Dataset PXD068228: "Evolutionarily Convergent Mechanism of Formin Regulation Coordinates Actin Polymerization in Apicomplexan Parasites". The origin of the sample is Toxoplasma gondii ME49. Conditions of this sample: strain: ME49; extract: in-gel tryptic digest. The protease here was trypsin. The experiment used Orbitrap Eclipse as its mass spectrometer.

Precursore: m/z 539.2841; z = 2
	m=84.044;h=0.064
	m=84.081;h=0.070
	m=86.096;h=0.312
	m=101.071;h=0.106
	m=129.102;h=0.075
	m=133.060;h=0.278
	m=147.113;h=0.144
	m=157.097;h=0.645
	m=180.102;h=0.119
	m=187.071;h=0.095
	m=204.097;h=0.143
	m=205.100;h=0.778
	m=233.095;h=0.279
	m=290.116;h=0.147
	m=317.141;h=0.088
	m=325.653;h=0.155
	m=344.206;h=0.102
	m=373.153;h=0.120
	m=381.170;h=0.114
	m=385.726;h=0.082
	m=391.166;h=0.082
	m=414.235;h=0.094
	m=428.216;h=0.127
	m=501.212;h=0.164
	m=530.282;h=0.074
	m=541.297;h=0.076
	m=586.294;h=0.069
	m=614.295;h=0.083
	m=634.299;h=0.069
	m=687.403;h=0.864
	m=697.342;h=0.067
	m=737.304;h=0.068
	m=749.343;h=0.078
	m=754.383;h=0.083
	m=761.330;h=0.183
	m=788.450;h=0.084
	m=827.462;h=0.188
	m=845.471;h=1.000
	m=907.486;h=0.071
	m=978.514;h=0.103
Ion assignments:
  84.08 imm(K-NH3)
  86.10 imm(L/I)
  129.10 y1-H2O
  147.11 y1
  205.10 a2
  233.10 b2
  290.12 b3
  344.21 y7^2+
  373.15 b4-H2O
  385.73 y8-H2O^2+
  391.17 b4
  414.24 y9-H2O^2+
  428.22 internal PSTAA
  530.28 precursor-H2O^2+
  541.30 internal PSTAAI
  687.40 y7
  788.45 y8
  827.46 y9-H2O
  845.47 y9
Candidate: TMGTPSTAAIK
Confidence in the match: very likely, 90%
Calculated monoisotopic mass: 1076.5536 Da
Error: +0.0 ppm
Intensity explained: 62%
Backbone bonds with an ion: 4 of 10
Organism: Toxoplasma gondii
Order taken from the database: T1-M2, P5-I10